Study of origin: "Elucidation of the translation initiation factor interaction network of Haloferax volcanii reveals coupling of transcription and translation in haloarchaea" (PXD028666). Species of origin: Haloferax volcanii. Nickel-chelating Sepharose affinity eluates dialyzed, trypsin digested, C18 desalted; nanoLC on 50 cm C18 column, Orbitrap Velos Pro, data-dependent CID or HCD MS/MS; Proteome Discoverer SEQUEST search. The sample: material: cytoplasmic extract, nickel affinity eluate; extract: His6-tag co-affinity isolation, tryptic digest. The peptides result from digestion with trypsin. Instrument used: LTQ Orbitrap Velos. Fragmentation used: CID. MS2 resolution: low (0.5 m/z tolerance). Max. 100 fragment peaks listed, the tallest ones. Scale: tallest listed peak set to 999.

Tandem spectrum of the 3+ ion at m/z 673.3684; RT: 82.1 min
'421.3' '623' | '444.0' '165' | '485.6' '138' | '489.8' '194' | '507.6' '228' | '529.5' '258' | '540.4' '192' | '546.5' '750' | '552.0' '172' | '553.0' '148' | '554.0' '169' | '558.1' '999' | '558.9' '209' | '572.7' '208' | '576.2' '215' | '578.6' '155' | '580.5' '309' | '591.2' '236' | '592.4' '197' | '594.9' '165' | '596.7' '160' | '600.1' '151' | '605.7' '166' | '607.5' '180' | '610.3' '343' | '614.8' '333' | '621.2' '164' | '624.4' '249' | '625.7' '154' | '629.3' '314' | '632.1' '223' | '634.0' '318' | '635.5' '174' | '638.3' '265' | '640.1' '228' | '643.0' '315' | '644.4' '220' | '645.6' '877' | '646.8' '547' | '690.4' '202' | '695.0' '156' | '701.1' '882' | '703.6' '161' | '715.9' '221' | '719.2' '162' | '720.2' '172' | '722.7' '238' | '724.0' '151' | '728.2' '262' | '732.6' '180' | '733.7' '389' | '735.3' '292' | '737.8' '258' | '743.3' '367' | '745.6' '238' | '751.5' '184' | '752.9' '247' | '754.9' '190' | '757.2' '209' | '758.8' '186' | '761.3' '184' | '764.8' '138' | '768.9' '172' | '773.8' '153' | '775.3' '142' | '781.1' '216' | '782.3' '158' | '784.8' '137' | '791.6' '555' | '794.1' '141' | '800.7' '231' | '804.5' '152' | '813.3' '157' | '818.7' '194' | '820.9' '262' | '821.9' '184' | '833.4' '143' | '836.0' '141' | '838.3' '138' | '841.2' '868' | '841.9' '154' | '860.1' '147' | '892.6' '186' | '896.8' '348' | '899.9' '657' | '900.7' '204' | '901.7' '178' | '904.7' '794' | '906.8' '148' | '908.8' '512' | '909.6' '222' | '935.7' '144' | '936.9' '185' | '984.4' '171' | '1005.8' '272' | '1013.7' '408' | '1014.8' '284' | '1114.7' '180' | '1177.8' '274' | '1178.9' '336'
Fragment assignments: 546.5 y5 | 645.6 y6 +V | 1013.7 y10 | 507.6 y10++ | 1114.7 y11 +T | 558.1 y11++ | 614.8 y12++ +L | 908.8 y17++ | 791.6 b7 | 904.7 b8 +L | 1005.8 b9 +T | 1177.8 b11 +N[Deamidated]G | 936.9 b18++ | 1014.8 y10 iso1
Putative IDs:
1. TTYRVGLLTN[Deamidated]GPVVAQEAK: 90%
Molecular formula: C89H148N24O29 | Monoisotopic mass: 2017.0844 Da | Precursor error: -0.5 ppm | Matched intensity: 25% | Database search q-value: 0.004 | Stretches of unproven order: Y3-L7, N10-G11, P12-V13, A15-A18